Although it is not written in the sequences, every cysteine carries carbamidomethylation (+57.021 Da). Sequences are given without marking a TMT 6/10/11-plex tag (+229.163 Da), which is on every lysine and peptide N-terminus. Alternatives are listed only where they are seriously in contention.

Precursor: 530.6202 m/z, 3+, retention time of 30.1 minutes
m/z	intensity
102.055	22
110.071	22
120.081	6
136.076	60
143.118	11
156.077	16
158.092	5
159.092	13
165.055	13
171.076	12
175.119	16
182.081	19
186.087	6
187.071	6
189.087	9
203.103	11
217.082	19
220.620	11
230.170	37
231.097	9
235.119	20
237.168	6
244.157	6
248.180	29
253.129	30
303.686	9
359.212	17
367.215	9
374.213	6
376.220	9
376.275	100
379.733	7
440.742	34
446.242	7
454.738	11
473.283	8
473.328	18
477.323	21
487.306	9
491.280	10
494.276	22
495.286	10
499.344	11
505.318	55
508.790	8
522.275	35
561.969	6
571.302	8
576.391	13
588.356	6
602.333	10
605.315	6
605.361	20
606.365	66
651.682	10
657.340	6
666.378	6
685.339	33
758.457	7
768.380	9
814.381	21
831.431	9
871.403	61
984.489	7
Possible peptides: {"EYYEGLTEK": "99%"}
PTMs: only the fixed ones | Formula: C67[13C]8H114N12[15N]2O23 | Theoretical neutral mass: 1588.8390 Da | Neutral mass: 1588.839 Da | Order not fixed by the main ion series: none
Labelled peaks: 102.055 is immonium E | 136.076 is immonium Y | 187.071 is EG internal | 203.103 is TE-CO internal | 230.170 is whole tag | 231.097 is TE internal | 244.157 is y2-H2O++ | 303.686 is y3++ | 359.212 is b1 | 376.275 is y1 | 379.733 is y5-H2O++ | 487.306 is y2-H2O | 494.276 is a2 | 505.318 is y2 | 522.275 is b2 | 588.356 is y3-H2O | 606.365 is y3 | 657.340 is a3 | 685.339 is b3 | 758.457 is y5-H2O | 814.381 is b4 | 871.403 is b5 | 984.489 is b6

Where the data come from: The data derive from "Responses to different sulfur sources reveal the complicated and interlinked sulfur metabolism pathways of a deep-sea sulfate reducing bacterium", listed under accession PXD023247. Sample origin: Oceanidesulfovibrio marinus. Experimental condition: run type: fraction series; strain: CS1; material: cells. The digest was prepared with trypsin. MS/MS on Q Exactive Plus, fragmentation by HCD.